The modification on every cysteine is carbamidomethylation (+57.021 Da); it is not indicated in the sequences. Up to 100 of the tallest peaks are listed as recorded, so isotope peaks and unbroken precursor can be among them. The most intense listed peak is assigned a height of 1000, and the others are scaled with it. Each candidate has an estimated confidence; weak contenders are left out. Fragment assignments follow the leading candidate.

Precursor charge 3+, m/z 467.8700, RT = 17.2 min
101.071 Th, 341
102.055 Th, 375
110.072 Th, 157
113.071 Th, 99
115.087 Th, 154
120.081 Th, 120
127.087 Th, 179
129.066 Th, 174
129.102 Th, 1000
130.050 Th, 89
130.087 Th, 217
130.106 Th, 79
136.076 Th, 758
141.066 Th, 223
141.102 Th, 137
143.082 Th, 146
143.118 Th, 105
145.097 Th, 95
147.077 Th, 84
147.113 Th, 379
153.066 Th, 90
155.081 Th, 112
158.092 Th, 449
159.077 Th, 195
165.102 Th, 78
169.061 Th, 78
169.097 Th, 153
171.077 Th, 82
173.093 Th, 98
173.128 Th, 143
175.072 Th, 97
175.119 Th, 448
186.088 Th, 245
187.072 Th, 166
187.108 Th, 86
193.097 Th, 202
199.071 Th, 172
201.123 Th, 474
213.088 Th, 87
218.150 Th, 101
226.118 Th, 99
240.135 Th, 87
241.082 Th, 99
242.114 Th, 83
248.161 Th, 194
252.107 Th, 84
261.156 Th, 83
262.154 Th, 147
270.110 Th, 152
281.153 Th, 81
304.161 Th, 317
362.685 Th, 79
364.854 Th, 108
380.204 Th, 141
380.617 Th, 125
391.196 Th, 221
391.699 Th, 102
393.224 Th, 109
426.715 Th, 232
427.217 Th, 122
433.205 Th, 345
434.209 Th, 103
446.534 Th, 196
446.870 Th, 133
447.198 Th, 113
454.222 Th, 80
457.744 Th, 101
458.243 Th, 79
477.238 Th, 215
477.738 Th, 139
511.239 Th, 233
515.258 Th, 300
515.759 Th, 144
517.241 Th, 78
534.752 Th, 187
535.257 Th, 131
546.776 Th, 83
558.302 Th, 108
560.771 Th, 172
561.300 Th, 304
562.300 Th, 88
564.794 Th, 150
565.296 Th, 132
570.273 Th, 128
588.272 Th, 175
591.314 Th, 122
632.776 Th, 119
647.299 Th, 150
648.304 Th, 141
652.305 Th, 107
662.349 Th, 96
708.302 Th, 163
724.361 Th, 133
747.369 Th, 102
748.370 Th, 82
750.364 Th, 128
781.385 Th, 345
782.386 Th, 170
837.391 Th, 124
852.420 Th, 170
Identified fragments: 175.119 = y(1)+ | 304.161 = y(2)+ | 433.205 = y(3)+ | 561.300 = y(4)+ | 281.153 = y(4)++ | 724.361 = y(5)+ | 362.685 = y(5)++ | 781.385 = y(6)+ | 391.196 = y(6)++ | 852.420 = y(7)+ | 426.715 = y(7)++ | 477.238 = y(8)++ | 534.752 = y(9)++ | 570.273 = y(10)++ | 158.092 = y(1)-NH3+ | 199.071 = b(2)-CH4SO+ | 270.110 = b(3)-CH4SO+ | 102.055 = Imm-E | 136.076 = Imm-Y | 391.699 = y(6)++ isotope | 427.217 = y(7)++ isotope | 434.209 = y(3)+ isotope | 477.738 = y(8)++ isotope | 535.257 = y(9)++ isotope | 562.300 = y(4)+ isotope | 782.386 = y(6)+ isotope
Best hit: M[+15.9949]DADTAGYKEER
Reliability: 99%
Also possible: nothing close
Modified residues: oxidation on M1 | Monoisotopic mass: 1400.5878 Da | Precursor mass error: +0.3 ppm | Cleavages seen: 10 of 11 | Protein match: Tr-type G domain-containing protein (D9Q98_006853, A0A9D4TJ30) | Position in protein: 162-173 | Protein's organism: Chlorella vulgaris | Order not shown by the fragments: M1-D2

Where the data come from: Sample species: Chlorella vulgaris. Experimental condition: material: whole cells; treatment: spark discharge; extract: pellet; time: directly processed. The protease used was trypsin. Fragmentation by HCD; spectra measured on Q Exactive.